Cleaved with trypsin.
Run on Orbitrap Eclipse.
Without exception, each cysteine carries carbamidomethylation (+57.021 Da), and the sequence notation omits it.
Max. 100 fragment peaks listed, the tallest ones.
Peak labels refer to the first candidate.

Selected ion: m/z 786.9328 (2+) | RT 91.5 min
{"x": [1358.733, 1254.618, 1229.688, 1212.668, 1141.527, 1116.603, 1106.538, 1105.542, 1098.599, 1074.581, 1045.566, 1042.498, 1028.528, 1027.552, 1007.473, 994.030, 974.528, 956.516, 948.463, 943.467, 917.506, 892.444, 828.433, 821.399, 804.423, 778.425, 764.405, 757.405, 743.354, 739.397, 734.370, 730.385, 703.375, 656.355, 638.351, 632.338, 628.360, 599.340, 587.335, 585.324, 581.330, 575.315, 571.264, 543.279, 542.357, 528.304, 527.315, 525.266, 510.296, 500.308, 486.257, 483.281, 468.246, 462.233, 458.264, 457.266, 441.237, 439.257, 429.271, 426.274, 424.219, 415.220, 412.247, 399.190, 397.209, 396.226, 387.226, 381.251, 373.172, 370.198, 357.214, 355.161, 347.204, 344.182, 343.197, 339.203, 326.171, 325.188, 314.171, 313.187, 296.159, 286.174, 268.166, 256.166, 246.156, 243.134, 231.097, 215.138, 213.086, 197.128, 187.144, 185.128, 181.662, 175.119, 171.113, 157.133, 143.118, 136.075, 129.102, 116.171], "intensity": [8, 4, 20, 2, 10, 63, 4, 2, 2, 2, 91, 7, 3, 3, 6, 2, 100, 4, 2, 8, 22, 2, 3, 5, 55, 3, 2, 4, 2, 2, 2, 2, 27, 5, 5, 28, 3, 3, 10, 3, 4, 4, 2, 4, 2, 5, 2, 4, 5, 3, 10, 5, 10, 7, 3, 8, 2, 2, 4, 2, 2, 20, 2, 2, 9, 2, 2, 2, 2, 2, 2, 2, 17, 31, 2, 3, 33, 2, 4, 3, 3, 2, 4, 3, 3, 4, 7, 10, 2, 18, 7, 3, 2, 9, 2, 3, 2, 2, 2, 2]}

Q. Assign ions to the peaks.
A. {"175.12": "y_1 +R", "246.16": "y_2 +A", "347.20": "y_3 +T", "462.23": "y_4 +D", "575.32": "y_5 +L", "632.34": "y_6 +G", "703.38": "y_7 +A", "804.42": "y_8 +T", "917.51": "y_9 +L", "974.53": "y_10 +G", "1045.57": "y_11 +A", "1116.60": "y_12 +A", "1229.69": "y_13 +L", "1358.73": "y_14 +E", "730.39": "y_15²⁺ +T", "215.14": "b_2 +IT", "344.18": "b_3 +E", "457.27": "b_4 +L", "528.30": "b_5 +A", "599.34": "b_6 +A", "956.52": "y_10-H2O", "1027.55": "y_11-H2O", "1098.60": "y_12-H2O", "1212.67": "y_13-NH3", "197.13": "b_2-H2O", "326.17": "b_3-H2O", "439.26": "b_4-H2O", "510.30": "b_5-H2O", "581.33": "b_6-H2O", "638.35": "b_7-H2O", "187.14": "a_2", "429.27": "a_4", "500.31": "a_5", "778.43": "precursor-NH3²⁺", "157.13": "internal-LA-CO", "185.13": "internal-LA", "213.09": "internal-TE-H2O", "231.10": "internal-TE", "243.13": "internal-EL", "256.17": "internal-LAA", "268.17": "internal-LTA-H2O", "286.17": "internal-LTA", "296.16": "internal-ELA-H2O", "313.19": "internal-LAAG", "314.17": "internal-ELA", "343.20": "internal-AGLT", "415.22": "internal-TELA"}

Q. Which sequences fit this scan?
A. {"ITELAAGLTAGLDTAR": "very strong"}
Apparently also in the isolation window: GISNFHSPSDVIVDASM(ox)PAMIR/3 at m/z 787.38, with b_2 171.11, y_5 587.34, y_6 734.37, y_7 821.40, y_8 892.44, y_9 1007.47, y_10 1106.54, b_11 1141.53, b_12 1254.62